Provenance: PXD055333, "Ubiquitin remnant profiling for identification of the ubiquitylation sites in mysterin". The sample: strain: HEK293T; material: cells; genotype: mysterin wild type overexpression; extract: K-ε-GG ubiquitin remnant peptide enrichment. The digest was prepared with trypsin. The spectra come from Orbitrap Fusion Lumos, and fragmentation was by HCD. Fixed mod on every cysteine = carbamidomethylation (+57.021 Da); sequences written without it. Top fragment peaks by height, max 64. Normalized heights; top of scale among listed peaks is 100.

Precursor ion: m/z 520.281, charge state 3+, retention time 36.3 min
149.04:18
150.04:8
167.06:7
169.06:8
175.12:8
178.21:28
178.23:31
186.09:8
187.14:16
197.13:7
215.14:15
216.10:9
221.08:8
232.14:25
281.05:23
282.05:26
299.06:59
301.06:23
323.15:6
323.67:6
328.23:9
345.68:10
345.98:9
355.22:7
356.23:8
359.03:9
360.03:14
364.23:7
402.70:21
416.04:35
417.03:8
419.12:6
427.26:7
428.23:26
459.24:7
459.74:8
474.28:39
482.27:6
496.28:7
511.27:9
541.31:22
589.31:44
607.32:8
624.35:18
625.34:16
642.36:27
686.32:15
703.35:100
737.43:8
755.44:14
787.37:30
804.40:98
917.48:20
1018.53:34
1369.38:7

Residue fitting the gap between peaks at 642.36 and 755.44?
The two peaks differ by 113.08; this matches leucine or isoleucine (L/I), residue mass 113.08.

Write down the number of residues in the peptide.
12 residues long.

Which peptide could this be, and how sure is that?
ANK[GG]ITITNDK[GG]GR
Match probability: 0.90

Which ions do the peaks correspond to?
  169.06 b2-NH3
  175.12 y1
  186.09 b2
  187.14 int(IT-CO)
  197.13 int(IT-H2O)
  215.14 int(IT)
  216.10 int(TN)
  232.14 y2
  328.23 int(K[GG]I-CO)
  356.23 int(K[GG]I)
  402.70 y6^2
  428.23 b3
  459.24 y7^2
  474.28 y3
  541.31 b4
  589.31 y4
  624.35 b5-H2O
  642.36 b5
  686.32 y5-NH3
  703.35 y5
  737.43 b6-H2O
  755.44 b6
  787.37 y6-NH3
  804.40 y6
  917.48 y7
  1018.53 y8

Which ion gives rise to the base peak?
m/z 703.35 represents y5, namely the last 5 residues (NDKGR), charge 1+.